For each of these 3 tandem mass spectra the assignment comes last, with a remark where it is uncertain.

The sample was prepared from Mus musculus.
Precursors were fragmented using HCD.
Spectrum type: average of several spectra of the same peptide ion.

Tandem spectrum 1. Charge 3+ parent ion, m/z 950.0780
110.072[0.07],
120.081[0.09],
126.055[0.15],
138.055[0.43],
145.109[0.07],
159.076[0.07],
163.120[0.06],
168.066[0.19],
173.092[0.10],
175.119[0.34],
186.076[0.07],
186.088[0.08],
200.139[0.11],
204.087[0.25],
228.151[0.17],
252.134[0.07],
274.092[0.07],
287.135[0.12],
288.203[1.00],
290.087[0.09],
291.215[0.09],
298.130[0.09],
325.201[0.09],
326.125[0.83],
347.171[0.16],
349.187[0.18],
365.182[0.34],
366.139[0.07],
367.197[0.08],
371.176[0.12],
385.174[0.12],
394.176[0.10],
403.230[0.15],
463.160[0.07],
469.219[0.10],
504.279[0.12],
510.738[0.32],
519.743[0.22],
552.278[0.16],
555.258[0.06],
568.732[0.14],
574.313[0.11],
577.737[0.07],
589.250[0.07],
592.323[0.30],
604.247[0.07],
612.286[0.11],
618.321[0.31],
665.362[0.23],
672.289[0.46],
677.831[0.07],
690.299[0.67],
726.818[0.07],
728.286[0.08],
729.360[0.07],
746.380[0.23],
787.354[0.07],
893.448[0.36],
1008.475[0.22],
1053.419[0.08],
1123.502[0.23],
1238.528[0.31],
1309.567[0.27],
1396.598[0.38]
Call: [+144.1021]-T[+79.9663]PPS[+79.9663]TPPATANLSADDDFQNTDLR (low, 60%); [+144.1021]-T[+79.9663]PPST[+79.9663]PPATANLSADDDFQNTDLR (very low, 35%)
These differ only in where the modification sits.
Assignments under the best match:
mz,ion
175.119,y1
288.203,y2
403.230,y3
504.279,y4
618.321,y5
746.380,y6
893.448,y7
1008.475,y8
1123.502,y9
1238.528,y10
1309.567,y11
1396.598,y12
326.125,b1
1053.419,b8
729.360,y6-NH3
365.182,y6-NH3²⁺
325.201,b2-H3PO4
589.250,b4-H3PO4
690.299,b5-H3PO4
787.354,b6-H3PO4
298.130,a1
159.076,internal-SA
173.092,internal-AT
186.088,internal-AN
287.135,internal-TAN
367.197,internal-TPPA
463.160,internal-PPS[+79.9663]T
552.278,internal-PPATAN
120.081,immonium F
145.109,tag ion

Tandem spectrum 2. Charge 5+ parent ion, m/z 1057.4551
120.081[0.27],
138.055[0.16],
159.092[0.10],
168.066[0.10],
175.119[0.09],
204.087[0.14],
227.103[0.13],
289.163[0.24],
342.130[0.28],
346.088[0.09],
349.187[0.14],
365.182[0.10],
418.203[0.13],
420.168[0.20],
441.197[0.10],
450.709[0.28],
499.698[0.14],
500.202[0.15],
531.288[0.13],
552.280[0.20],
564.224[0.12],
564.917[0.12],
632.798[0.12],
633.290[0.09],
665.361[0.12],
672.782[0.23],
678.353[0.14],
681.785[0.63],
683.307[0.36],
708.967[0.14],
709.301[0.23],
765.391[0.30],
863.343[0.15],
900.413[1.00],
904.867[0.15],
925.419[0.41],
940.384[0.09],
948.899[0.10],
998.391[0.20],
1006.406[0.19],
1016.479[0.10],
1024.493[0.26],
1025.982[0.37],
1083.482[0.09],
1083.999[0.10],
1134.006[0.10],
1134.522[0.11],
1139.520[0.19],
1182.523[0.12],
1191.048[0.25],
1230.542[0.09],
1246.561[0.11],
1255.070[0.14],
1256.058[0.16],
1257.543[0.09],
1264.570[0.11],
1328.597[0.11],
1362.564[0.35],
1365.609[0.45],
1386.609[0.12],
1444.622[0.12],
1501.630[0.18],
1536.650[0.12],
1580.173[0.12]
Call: [+144.1021]-C[+57.0215]DGSPRT[+79.9663]PPST[+79.9663]PPATANLSADDDFQNTDLRTWEPEDVC[+57.0215]SFLENR (moderate, 70%); [+144.1021]-C[+57.0215]DGSPRT[+79.9663]PPS[+79.9663]TPPATANLSADDDFQNTDLRTWEPEDVC[+57.0215]SFLENR (very low, 20%)
These differ only in where the modification sits.
Assignments under the best match:
mz,ion
175.119,y1
289.163,y2
418.203,y3
531.288,y4
678.353,y5
765.391,y6
925.419,y7
1024.493,y8
1139.520,y9
1365.609,y11
683.307,y11²⁺
1025.982,y16²⁺
1083.482,y17²⁺
1134.006,y18²⁺
1191.048,y19²⁺
1255.070,y20²⁺
1328.597,y21²⁺
1536.650,y25²⁺
1580.173,y26²⁺
420.168,b2
564.224,b4
998.391,b7
499.698,b7²⁺
863.343,b14²⁺
1006.406,b17²⁺
1182.523,y19-NH3²⁺
1246.561,y20-NH3²⁺
900.413,b7-H3PO4
450.709,b7-H3PO4²⁺
1362.564,b11-H3PO4
681.785,b11-H3PO4²⁺
904.867,b15-H2O²⁺
940.384,b16-H2O²⁺
227.103,internal-EP
342.130,internal-PED
346.088,internal-DDD
441.197,internal-PEDV
552.280,internal-PPATAN
120.081,immonium F
159.092,immonium W
500.202,b7²⁺ M+1
1083.999,y17²⁺ M+1
1134.522,y18²⁺ M+1

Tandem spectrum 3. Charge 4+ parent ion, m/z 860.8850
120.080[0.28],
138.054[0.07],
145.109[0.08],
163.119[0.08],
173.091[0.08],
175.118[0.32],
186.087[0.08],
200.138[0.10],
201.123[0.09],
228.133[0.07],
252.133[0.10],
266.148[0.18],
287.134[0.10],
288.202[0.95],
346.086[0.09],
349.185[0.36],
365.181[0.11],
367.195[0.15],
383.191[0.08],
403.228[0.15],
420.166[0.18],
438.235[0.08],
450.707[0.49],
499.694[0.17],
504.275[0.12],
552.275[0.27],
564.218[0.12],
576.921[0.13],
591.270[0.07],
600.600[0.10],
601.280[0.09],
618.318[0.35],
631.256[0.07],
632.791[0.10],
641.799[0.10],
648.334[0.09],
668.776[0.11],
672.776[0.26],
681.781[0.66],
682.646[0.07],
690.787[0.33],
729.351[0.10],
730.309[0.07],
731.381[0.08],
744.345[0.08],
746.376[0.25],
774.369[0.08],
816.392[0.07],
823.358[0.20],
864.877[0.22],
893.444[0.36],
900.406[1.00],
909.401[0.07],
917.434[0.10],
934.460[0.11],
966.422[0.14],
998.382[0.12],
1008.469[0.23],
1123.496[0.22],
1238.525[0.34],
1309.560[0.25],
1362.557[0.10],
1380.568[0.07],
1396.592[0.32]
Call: [+144.1021]-C[+57.0215]DGSPRT[+79.9663]PPSTPPATANLSADDDFQNTDLR (low, 60%); [+144.1021]-C[+57.0215]DGS[+79.9663]PRTPPSTPPATANLSADDDFQNTDLR (low, 40%)
These differ only in where the modification sits.
Assignments under the best match:
mz,ion
175.118,y1
288.202,y2
403.228,y3
504.275,y4
618.318,y5
746.376,y6
893.444,y7
1008.469,y8
1123.496,y9
1238.525,y10
1309.560,y11
1396.592,y12
420.166,b2
564.218,b4
998.382,b7
499.694,b7²⁺
1380.568,b11
690.787,b11²⁺
823.358,b14²⁺
909.401,b16²⁺
966.422,b17²⁺
729.351,y6-NH3
365.181,y6-NH3²⁺
900.406,b7-H3PO4
450.707,b7-H3PO4²⁺
591.270,b10-H3PO4²⁺
631.256,b10-H2O²⁺
1362.557,b11-H2O
641.799,b11-H3PO4²⁺
681.781,b11-H2O²⁺
730.309,b12-H2O²⁺
774.369,b14-H3PO4²⁺
864.877,b15-H2O²⁺
917.434,b17-H3PO4²⁺
173.091,internal-AT
186.087,internal-AN
200.138,internal-NL-CO
201.123,internal-LS
228.133,internal-NL
266.148,internal-PPA
287.134,internal-TAN
346.086,internal-DDD
367.195,internal-TPPA
383.191,internal-PPST
438.235,internal-PPATA
552.275,internal-PPATAN
120.080,immonium F
145.109,tag ion